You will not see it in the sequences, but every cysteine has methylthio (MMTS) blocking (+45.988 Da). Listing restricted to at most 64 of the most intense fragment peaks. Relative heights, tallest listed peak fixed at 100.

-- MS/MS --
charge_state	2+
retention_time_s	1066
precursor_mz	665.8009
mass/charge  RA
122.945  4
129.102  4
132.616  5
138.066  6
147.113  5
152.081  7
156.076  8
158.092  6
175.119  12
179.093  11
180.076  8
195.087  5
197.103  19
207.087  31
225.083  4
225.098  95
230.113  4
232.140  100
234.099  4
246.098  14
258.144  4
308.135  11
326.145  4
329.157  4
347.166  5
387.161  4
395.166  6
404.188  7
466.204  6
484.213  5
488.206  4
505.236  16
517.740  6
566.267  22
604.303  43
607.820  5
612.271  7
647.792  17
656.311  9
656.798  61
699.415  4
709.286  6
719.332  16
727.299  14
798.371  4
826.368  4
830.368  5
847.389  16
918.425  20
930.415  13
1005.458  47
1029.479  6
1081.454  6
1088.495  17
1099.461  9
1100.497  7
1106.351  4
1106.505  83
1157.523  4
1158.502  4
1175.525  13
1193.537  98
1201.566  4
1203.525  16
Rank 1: HSTSAQDVTGN(deam)GR [99%]
Formula: C51H83N19O23; Error: -2.8 ppm; Matched intensity: 79%; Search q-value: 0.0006
Annotation:
232.140: y2
1193.537: y12
225.098: b2
1106.505: y11
656.798: precursor-H2O 2+
1005.458: y10
604.303: y6
207.087: b2-H2O
918.425: y9
197.103: a2
1088.495: y11-H2O
719.332: y7
847.389: y8
505.236: y5
727.299: b7
1175.525: y12-H2O
175.119: y1
308.135: b3-H2O
1099.461: b11
404.188: y4
612.271: b6
395.166: b4-H2O
466.204: b5-H2O
158.092: y1-NH3
1081.454: b11-H2O
709.286: b7-H2O
830.368: y8-NH3
484.213: b5
347.166: y3
258.144: VTG internal
826.368: b8
798.371: a8
326.145: b3
387.161: y4-NH3
488.206: y5-NH3
329.157: y3-H2O

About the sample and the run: Sample origin: Marchantia polymorpha. Digest: trypsin. Recorded with HCD fragmentation (instrument: Orbitrap Exploris 480).